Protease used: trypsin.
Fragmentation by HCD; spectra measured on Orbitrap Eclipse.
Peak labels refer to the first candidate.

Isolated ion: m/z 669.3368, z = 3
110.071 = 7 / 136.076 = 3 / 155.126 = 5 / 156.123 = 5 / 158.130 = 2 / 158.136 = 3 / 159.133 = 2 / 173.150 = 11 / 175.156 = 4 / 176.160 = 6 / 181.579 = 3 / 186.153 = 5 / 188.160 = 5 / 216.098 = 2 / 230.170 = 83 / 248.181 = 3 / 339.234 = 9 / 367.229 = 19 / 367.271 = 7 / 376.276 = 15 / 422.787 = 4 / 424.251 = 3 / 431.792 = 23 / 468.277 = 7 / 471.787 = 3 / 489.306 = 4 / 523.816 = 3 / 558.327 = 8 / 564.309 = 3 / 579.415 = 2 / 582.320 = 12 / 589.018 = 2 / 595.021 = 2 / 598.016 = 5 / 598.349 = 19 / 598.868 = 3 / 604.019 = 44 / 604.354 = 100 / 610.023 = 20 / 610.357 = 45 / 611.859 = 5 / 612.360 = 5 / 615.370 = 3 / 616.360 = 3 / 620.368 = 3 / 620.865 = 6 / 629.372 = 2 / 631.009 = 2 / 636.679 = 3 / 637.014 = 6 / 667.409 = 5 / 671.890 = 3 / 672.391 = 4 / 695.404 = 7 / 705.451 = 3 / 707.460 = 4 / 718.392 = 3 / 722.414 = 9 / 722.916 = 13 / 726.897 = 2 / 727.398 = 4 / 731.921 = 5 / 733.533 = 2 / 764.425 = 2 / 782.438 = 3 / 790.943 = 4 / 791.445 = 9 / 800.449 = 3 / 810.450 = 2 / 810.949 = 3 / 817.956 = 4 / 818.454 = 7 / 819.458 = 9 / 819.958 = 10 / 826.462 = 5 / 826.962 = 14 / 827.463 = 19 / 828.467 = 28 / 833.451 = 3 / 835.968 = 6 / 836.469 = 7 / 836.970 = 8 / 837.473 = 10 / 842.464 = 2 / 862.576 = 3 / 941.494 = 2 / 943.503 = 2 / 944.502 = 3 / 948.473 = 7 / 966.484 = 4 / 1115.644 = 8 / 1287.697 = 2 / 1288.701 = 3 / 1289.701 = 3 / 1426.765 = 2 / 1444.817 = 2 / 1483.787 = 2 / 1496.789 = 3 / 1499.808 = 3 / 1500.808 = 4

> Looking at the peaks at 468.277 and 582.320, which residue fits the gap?
Peak-to-peak difference 114.043; matches asparagine (N), residue mass 114.043.

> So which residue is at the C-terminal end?
Lysine, written K.

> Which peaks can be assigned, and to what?
110.07,immonium H
230.17,whole tag
339.23,a1
367.23,b1
367.27,y2^2+
376.28,y1
422.79,y3-H2O^2+
431.79,y3^2+
468.28,b2
489.31,y4^2+
523.82,y5-H3PO4^2+
564.31,b3-H2O
582.32,b3
636.68,parent-H3PO4^3+
637.01,parent-H3PO4^3+ 13C
667.41,a4
695.40,b4
733.53,y2
764.43,b5-H3PO4
862.58,y3

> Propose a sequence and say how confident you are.
(+229.16)-HTNIS(+79.97)S(+79.97)DEK(+229.16)K(+229.16)
Estimated probability: 99%